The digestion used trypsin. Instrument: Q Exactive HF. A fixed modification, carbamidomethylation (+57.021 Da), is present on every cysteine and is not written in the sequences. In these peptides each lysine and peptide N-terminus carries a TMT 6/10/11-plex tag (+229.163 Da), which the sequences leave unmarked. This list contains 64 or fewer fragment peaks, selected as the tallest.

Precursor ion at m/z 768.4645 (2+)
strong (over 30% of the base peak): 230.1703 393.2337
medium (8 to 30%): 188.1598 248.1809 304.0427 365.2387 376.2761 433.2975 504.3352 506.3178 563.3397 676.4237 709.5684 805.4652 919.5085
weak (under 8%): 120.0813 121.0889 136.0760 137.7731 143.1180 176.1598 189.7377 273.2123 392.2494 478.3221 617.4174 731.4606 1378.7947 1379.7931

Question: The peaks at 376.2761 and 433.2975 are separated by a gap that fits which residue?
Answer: The spacing of 57.0214 matches glycine (G), whose residue mass is 57.0215.

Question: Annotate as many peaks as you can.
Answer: 376.2761 y1, 433.2975 y2, 504.3352 y3, 617.4174 y4, 731.4606 y5, 393.2337 b1, 506.3178 b2, 563.3397 b3, 676.4237 b4, 805.4652 b5, 919.5085 b6, 365.2387 a1, 478.3221 a2, 136.0760 Imm-Y, 230.1703 tag ion

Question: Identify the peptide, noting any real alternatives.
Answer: YLGIENLAGK
Confidence in the match: 0.99

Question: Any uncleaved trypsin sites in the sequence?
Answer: The peptide contains none.